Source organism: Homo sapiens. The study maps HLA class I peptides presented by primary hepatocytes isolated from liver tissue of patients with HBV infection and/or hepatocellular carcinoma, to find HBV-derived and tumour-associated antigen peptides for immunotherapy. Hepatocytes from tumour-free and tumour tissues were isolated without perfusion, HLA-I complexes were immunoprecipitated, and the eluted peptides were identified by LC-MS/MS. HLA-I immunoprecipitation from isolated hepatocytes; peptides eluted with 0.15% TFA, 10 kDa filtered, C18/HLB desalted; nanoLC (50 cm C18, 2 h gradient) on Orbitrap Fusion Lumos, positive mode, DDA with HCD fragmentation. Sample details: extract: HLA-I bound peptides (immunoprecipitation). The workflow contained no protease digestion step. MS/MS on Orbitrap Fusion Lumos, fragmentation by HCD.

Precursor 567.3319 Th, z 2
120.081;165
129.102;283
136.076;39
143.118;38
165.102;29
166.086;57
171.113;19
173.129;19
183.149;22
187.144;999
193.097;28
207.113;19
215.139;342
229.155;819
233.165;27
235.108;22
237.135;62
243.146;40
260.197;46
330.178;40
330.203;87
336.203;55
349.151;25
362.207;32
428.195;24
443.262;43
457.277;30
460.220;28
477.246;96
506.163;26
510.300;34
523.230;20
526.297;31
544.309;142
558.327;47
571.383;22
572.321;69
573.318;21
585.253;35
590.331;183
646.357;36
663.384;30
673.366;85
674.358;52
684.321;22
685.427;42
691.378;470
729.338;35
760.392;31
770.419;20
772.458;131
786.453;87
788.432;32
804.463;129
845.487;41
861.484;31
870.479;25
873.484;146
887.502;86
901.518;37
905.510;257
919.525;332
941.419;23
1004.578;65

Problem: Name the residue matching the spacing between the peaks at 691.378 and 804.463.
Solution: A residue mass of 113.084, that of leucine or isoleucine (L/I), matches the observed gap of 113.085.

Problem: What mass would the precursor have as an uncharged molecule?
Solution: 1132.649 Da, where the mass equals 2 times (m/z − 1.00728).

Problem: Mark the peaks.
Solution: 229.155 is y2 +PI, 330.203 is y3 +T, 571.383 is y5 +KI, 685.427 is y6 +N, 772.458 is y7 +S, 919.525 is y8 +F, 215.139 is b2 +TL, 362.207 is b3 +F, 691.378 is b6 +SNK, 804.463 is b7 +I, 905.510 is b8 +T, 901.518 is y8-H2O, 673.366 is b6-H2O, 674.358 is b6-NH3, 786.453 is b7-H2O, 887.502 is b8-H2O, 187.144 is a2, 663.384 is a6, 558.327 is parent-H2O++, 207.113 is internal FS-CO, 235.108 is internal FS, 243.146 is internal NK, 330.178 is internal SNK, 349.151 is internal FSN, 443.262 is internal SNKI, 457.277 is internal NKIT, 477.246 is internal FSNK, 120.081 is imm F

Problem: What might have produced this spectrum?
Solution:
  TLFSNKITPI: firm

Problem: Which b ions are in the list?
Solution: b2, b3, b6, b7 and b8.

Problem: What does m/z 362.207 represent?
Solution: What appears at m/z 362.207 is b3, namely the first 3 residues (TLF), charge 1+.